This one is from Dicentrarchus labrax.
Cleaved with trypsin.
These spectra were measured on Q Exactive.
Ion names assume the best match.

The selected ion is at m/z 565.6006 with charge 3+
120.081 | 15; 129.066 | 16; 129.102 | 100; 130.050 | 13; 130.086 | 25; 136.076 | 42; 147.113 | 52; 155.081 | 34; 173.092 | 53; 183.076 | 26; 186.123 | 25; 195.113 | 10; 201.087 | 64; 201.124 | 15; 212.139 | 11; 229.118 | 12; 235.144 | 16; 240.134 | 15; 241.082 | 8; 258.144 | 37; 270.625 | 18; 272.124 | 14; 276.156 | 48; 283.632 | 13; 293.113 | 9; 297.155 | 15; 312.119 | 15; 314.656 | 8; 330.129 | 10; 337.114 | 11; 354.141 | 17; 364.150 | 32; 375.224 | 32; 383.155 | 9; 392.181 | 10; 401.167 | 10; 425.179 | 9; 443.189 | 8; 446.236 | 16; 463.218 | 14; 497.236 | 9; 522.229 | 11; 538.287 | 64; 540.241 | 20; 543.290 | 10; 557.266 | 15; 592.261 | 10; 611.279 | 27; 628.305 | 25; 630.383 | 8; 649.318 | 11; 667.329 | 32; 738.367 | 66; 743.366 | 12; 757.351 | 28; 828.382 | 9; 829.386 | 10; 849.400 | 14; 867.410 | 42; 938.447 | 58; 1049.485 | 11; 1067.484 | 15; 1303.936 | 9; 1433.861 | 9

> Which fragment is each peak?
147.113 y1 +K; 276.156 y2 +E; 375.224 y3 +V; 538.287 y4 +Y; 667.329 y5 +E; 738.367 y6 +A; 867.410 y7 +E; 938.447 y8 +A; 1067.484 y9 +E; 186.123 b2 +GK; 557.266 b5 +ENQ; 628.305 b6 +A; 314.656 b6++; 757.351 b7 +E; 828.382 b8 +A; 129.102 y1-H2O; 130.086 y1-NH3; 258.144 y2-H2O; 649.318 y5-H2O; 849.400 y7-H2O; 1049.485 y9-H2O; 297.155 b3-H2O; 540.241 b5-NH3; 270.625 b5-NH3++; 611.279 b6-NH3; 173.092 AE-CO internal; 183.076 AE-H2O internal; 201.087 AE internal; 201.124 VE-CO internal; 229.118 VE internal; 272.124 AEA internal; 293.113 EY internal; 312.119 EAE-H2O internal; 330.129 EAE internal; 364.150 AEY internal; 392.181 EYV internal; 401.167 AEAE internal; 443.189 ENQA internal; 463.218 AEYV internal; 136.076 Imm-Y

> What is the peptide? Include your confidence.
GKENQAEAEAEYVEK
Confidence: confident, 99%

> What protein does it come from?
Propionyl-CoA carboxylase beta chain, mitochondrial (pccb, A0A8C4H9D3), residues 496 to 510.

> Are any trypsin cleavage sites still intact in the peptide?
Count: 1. Location: after K2.

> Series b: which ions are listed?
b2, b5, b6, b7 and b8.